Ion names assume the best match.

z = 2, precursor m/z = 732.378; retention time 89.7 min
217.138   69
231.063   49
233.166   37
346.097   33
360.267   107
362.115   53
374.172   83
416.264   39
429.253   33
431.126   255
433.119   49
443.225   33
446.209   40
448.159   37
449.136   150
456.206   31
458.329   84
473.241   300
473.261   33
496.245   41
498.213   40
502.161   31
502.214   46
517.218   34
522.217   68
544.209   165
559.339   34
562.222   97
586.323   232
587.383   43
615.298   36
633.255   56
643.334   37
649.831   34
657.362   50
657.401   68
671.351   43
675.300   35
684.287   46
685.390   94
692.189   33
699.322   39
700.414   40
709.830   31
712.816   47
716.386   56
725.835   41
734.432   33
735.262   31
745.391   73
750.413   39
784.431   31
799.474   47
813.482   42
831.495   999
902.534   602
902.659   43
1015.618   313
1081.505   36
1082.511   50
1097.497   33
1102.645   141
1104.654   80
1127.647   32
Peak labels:
* 458.33 = y4
* 587.38 = y5 +E
* 734.43 = y6 +F
* 831.50 = y7 +P
* 902.53 = y8 +A
* 1015.62 = y9 +L
* 1102.65 = y10 +S
* 231.06 = b2 +DD
* 449.14 = b4 +MS
* 562.22 = b5 +L
* 633.26 = b6 +A
* 813.48 = y7-H2O
* 431.13 = b4-H2O
* 544.21 = b5-H2O
* 374.17 = int. PFE
* 473.24 = int. PFEV
* 586.32 = int. PFEVL
* 685.39 = int. PFEVLV
Peptide call: DDMSLAPFEVLVK (99%)
Theoretical neutral mass: 1462.7378 Da | Backbone bonds with an ion: 8 of 12 | Precursor neutral mass: 1462.741 Da | Order taken from the database: V10-K13

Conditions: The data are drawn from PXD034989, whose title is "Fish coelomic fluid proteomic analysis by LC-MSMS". The digest was prepared with trypsin. Mass spectrometer: timsTOF Pro.